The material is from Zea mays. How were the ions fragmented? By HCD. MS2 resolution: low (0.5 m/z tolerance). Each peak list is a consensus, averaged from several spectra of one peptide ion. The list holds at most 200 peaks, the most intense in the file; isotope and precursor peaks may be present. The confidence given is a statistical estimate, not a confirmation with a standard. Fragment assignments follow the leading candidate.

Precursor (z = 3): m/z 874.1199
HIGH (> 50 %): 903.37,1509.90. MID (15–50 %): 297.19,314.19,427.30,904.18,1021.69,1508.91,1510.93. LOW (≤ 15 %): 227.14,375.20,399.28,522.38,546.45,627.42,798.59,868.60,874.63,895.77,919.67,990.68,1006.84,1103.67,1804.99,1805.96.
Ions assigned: 314.19: b3-NH3; 399.28: y4-NH3; 427.30: b4-NH3; 546.45: y15^3; 798.59: b7-H2O; 895.77: b8-H2O; 903.37: y17^2; 1006.84: y19-H2O^2; 1021.69: y9; 1508.91: y14; 1509.90: y14 isotope; 1804.99: y17; 1805.96: y17 isotope
Putative peptide: QAMLFPQPAQPGDAFHQILNGLAR
How sure: about even